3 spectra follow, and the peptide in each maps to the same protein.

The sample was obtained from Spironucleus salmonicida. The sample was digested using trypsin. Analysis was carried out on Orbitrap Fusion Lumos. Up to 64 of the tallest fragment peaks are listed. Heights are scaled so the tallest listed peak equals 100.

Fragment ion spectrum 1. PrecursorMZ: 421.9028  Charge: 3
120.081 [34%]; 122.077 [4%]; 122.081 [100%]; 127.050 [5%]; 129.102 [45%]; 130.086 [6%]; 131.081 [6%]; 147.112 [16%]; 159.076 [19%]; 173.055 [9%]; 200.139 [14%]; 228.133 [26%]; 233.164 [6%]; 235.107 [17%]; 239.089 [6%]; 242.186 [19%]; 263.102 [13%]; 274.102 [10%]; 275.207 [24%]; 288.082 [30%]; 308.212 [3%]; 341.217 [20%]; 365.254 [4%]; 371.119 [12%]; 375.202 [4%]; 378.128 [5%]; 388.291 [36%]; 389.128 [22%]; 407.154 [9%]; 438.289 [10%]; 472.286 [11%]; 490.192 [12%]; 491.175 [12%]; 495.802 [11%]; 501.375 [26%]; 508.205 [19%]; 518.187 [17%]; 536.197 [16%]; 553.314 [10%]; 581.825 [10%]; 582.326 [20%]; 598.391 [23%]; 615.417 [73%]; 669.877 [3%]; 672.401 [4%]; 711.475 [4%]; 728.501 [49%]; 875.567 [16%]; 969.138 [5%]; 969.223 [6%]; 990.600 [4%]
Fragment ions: 147.11 -> y1 +K, 275.21 -> y2 +K, 388.29 -> y3 +L, 501.38 -> y4 +I, 615.42 -> y5 +N, 308.21 -> y5^2+, 728.50 -> y6 +I, 875.57 -> y7 +F, 438.29 -> y7^2+, 990.60 -> y8 +D, 495.80 -> y8^2+, 553.31 -> y9^2+ +D, 581.83 -> y10^2+ +G, 159.08 -> b2 +TG, 274.10 -> b3 +D, 389.13 -> b4 +D, 536.20 -> b5 +F, 129.10 -> y1-H2O, 130.09 -> y1-NH3, 598.39 -> y5-NH3, 711.48 -> y6-NH3, 371.12 -> b4-H2O, 518.19 -> b5-H2O, 131.08 -> a2, 508.21 -> a5, 173.06 -> GD internal, 200.14 -> IN-CO internal, 228.13 -> IN internal, 235.11 -> DF-CO internal, 242.19 -> LK internal, 263.10 -> DF internal, 288.08 -> GDD internal, 341.22 -> INI internal, 375.20 -> FIN internal, 378.13 -> DDF internal, 120.08 -> F immonium
Best hit: TGDDFINILKK (secure)

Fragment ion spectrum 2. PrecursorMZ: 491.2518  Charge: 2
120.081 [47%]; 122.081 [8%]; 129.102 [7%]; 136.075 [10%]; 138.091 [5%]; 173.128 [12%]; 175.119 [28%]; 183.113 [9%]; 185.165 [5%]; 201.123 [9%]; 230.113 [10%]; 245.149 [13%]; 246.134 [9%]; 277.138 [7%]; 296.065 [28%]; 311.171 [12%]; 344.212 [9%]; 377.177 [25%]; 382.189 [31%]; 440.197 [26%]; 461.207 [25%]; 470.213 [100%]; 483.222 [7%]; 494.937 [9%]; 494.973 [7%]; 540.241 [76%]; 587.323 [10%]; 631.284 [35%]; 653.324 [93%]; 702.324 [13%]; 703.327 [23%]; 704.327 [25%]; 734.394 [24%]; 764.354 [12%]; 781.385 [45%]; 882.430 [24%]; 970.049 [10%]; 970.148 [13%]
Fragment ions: 175.12 -> y1 +R, 377.18 -> y3 +SD, 540.24 -> y4 +Y, 653.32 -> y5 +L, 781.39 -> y6 +Q, 882.43 -> y7 +T, 201.12 -> b2 +VT, 764.35 -> y6-NH3, 382.19 -> y6-H2O^2+, 183.11 -> b2-H2O, 311.17 -> b3-H2O, 587.32 -> b5-H2O, 173.13 -> a2, 230.11 -> TQ internal, 136.08 -> Y immonium
Best hit: VTQLYSDR (secure)

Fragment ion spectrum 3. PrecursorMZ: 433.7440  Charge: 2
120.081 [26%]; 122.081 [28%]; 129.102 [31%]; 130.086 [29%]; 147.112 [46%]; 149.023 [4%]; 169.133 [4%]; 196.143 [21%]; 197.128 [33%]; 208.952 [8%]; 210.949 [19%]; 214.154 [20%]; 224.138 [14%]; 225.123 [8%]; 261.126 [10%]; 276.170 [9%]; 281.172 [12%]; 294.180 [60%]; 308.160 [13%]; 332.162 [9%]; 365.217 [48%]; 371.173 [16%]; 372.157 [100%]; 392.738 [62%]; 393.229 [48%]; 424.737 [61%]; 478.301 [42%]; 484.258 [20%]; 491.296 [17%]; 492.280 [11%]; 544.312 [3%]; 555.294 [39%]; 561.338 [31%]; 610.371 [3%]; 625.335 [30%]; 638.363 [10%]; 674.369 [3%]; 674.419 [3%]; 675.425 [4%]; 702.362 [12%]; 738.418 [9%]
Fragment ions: 147.11 -> y1 +K, 294.18 -> y2 +F, 365.22 -> y3 +A, 478.30 -> y4 +L, 625.34 -> y5 +M[+15.9949], 738.42 -> y6 +L, 129.10 -> y1-H2O, 130.09 -> y1-NH3, 276.17 -> y2-H2O, 561.34 -> y5-CH4SO, 674.42 -> y6-CH4SO, 224.14 -> b2-H2O, 225.12 -> b2-NH3, 371.17 -> b3-H2O, 372.16 -> b3-NH3, 484.26 -> b4-H2O, 555.29 -> b5-H2O, 702.36 -> b6-H2O, 214.15 -> a2, 424.74 -> prec-H2O^2+, 261.13 -> LM[+15.9949] internal, 332.16 -> M[+15.9949]LA internal, 120.08 -> F immonium
Best hit: QLM[+15.9949]LAFK (secure)

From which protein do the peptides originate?
Annexin (SS50377_10477, V6LZS9).

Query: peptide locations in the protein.
TGDDFINILKK (211-221), QLMLAFK (248-254), VTQLYSDR (266-273).

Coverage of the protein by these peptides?
Of the 311 residues in the protein, the peptides cover 26, or 8%.